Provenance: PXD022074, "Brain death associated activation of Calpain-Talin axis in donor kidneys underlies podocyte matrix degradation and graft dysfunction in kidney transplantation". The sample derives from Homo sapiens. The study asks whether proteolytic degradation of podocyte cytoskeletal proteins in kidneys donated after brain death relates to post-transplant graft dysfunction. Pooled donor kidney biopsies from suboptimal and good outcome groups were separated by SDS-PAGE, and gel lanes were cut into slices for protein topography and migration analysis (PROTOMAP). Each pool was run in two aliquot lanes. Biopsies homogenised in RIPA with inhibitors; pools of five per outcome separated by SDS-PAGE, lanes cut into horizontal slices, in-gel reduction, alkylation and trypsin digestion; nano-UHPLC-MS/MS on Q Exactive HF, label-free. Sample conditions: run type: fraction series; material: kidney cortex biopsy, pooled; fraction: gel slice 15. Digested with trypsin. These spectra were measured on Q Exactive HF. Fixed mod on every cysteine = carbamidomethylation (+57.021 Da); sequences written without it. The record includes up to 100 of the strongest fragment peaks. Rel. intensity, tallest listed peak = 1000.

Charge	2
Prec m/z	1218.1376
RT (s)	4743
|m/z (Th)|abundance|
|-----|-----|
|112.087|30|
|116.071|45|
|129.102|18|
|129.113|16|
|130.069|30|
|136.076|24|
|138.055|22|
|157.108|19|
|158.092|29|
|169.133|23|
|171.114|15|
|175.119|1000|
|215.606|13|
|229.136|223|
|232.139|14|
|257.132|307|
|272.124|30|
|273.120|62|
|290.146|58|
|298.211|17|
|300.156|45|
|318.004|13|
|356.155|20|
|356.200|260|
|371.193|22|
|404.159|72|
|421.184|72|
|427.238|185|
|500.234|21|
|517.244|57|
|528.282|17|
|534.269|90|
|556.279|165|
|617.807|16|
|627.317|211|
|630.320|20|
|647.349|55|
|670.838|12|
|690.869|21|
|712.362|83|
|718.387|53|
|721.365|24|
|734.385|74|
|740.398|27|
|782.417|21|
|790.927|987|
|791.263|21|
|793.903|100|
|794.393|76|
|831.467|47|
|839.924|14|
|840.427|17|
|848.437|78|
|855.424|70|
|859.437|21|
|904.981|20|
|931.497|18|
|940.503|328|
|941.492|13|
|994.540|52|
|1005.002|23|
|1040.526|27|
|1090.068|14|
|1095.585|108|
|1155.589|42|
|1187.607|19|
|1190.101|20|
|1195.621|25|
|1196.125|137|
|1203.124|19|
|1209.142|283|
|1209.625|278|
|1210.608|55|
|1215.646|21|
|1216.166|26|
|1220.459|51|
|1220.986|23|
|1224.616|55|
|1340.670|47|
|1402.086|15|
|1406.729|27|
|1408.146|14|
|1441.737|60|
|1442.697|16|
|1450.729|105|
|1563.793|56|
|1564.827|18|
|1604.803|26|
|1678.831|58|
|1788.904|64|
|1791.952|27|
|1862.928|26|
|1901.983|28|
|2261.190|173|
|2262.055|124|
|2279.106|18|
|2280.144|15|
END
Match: [Delta:H(2)C(2)]-VMVAEALDISRETYLAILMDR (prob. 0.90)
Theoretical neutral mass: 2434.2600 Da
Precursor error: +0.3 ppm
Intensity explained: 87%
Bonds covered: 20 of 20
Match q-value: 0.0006
What each peak is: 175.119 = y1+ | 790.927 = y13++ | 940.503 = y16++ | 257.132 = b2+ | 1209.142 = p-H2O++ | 1209.625 = p-NH3++ | 356.200 = b3+ | 229.136 = a2+ | 627.317 = b6+ | 427.238 = b4+ | 2261.190 = b20+ | 556.279 = b5+ | 1095.585 = y9+ | 1450.729 = y12-NH3+ | 793.903 = b14-H2O++ | 534.269 = y4+ | 712.362 = b13-H2O++ | 848.437 = y14++ | 794.393 = b14-NH3++ | 734.385 = y12++ | 421.184 = y3+ | 404.159 = y3-NH3+ | 855.424 = b8+ | 1788.904 = b16+ | 273.120 = y2-NH3+ | 1441.737 = b13+ | 1678.831 = y14-NH3+ | 290.146 = y2+ | 517.244 = y4-NH3+ | 1563.793 = y13-NH3+ | 647.349 = y5+ | 1224.616 = y10+ | 718.387 = y6+ | 994.540 = y8+ | 831.467 = y7+ | 1340.670 = b12+ | 300.156 = int VAE | 1155.589 = y20++ | 272.124 = int AEA | 112.087 = Imm-R-NH3 | 158.092 = y1-NH3+ | 1901.983 = b17+ | 1791.952 = y15-NH3+ | 740.398 = b7+ | 1040.526 = y18++ | 1604.803 = b14+ | 721.365 = b13++ | 136.076 = Imm-Y | 371.193 = int VAEA | 690.869 = y11++ | 859.437 = b15++ | 782.417 = y13-NH3++ | 904.981 = y15++ | 630.320 = y5-NH3+ | 157.108 = y1-H2O+ | 931.497 = y16-H2O++ | 840.427 = y14-NH3++ isotope | 298.211 = int LAI | 528.282 = a5+ | 129.113 = Imm-R | 171.114 = int VA | 1090.068 = y19++ | 839.924 = y14-NH3++ | 670.838 = b12++